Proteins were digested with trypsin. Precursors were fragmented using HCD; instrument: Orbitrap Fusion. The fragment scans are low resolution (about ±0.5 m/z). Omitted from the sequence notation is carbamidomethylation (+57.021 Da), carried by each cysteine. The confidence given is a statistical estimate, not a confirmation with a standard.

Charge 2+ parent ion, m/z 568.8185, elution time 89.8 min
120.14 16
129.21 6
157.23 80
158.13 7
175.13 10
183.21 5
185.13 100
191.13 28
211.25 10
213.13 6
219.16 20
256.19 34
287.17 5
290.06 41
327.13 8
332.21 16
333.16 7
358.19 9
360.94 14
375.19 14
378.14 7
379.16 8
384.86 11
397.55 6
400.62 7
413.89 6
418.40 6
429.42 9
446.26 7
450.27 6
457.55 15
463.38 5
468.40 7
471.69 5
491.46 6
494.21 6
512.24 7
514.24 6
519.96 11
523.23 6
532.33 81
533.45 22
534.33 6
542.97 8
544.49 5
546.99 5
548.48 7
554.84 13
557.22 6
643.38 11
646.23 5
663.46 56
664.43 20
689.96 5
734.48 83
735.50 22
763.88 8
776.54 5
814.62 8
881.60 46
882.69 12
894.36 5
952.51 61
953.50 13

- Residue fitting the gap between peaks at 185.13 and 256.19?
  The gap comes to 71.06. The residue that fits is alanine (A), residue mass 71.04.

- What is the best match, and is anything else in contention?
  ALAFAMPFLR
Probability correct: 0.99

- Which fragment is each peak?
  175.13 → y1
532.33 → y4
663.46 → y5
332.21 → y5²⁺
734.48 → y6
881.60 → y7
952.51 → y8
185.13 → b2
256.19 → b3
514.24 → y4-H2O
157.23 → a2
375.19 → a4
446.26 → a5
120.14 → imm. F
664.43 → y5 isotope
735.50 → y6 isotope
882.69 → y7 isotope
953.50 → y8 isotope

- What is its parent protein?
  Universal stress protein (BK022_10360, A0A1S1P5Z4), residues 182 to 191.